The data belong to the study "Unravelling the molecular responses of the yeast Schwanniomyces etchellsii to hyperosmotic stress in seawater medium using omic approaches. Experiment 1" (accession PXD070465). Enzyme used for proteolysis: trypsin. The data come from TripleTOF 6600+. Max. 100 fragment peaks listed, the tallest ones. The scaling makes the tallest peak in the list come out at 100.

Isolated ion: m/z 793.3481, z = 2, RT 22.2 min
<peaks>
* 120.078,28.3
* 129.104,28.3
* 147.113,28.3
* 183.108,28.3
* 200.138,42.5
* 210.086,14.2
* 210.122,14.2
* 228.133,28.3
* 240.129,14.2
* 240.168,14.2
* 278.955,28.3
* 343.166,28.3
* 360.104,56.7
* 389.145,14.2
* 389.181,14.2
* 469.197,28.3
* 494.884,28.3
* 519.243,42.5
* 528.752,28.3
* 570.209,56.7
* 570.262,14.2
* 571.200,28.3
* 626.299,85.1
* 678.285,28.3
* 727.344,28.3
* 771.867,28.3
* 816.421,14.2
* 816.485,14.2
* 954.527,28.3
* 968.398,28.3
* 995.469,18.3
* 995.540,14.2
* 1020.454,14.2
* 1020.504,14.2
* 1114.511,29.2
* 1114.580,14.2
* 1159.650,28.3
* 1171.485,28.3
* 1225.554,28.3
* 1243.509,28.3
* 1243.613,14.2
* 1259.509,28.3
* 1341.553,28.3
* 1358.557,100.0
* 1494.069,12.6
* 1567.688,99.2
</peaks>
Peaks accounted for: y1 147.113; y5 626.299; y9 1114.511; y10 1243.509; y11 1358.557; b2 228.133; b3 343.166; y1-H2O 129.104; y11-NH3 1341.553; b2-H2O 210.122; b5-NH3 570.209; b11-NH3 1259.509; a2 200.138; int. DED 360.104
What it could be:
1. QVDEDMELANMYK 90%
Mods: none | Monoisotopic mass: 1584.6800 Da | Mass error: +1.0 ppm | Matched intensity: 43% | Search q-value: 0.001 | Measured neutral mass: 1584.682 Da | Residues whose order the peaks leave open: Q1-V2, D5-L8, A9-Y12